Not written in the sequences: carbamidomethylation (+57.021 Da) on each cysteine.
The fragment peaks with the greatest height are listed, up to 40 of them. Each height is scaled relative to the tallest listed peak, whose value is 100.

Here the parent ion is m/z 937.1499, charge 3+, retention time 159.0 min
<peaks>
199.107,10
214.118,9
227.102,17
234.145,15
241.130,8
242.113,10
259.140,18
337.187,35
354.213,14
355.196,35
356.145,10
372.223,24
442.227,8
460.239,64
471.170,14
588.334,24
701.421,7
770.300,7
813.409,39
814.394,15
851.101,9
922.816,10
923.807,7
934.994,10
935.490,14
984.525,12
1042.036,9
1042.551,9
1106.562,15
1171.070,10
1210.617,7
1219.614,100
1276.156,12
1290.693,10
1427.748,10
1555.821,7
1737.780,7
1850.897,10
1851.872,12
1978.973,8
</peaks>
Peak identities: 234.145 y2, 460.239 y4, 588.334 y5, 701.421 y6, 1290.693 y11, 1427.748 y12, 1555.821 y13, 934.994 y16++, 984.525 y17++, 1042.036 y18++, 1106.562 y19++, 1171.070 y20++, 1219.614 y21++, 813.409 y21+++, 1276.156 y22++, 851.101 y22+++, 259.140 b2, 372.223 b3, 442.227 y4-H2O, 1210.617 y21-H2O++, 241.130 b2-H2O, 242.113 b2-NH3, 354.213 b3-H2O, 355.196 b3-NH3, 199.107 PE-CO internal, 227.102 PE internal, 356.145 PEE internal, 471.170 PEED internal, 935.490 y16++ iso1
Candidates, best first:
1. (+43.01)-KSLPEEDVAEIQHAEEFLIKPESK (prob. 99%)
Mods: carbamylation on the N-terminus
Error: +3.5 ppm
Cleavages seen: 14 of 23
Organism: Homo sapiens
Order not fixed by the main ion series: K1-S2, A9-I11, A14-L18, P21-E22, S23-K24

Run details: The sample was prepared from Homo sapiens. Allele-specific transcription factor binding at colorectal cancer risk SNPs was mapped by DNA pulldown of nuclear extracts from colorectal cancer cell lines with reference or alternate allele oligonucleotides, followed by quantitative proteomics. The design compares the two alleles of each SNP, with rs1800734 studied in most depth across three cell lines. Experimental condition: strain: LoVo. Digestion of the proteins employed trypsin. For these spectra the fragmentation method was HCD.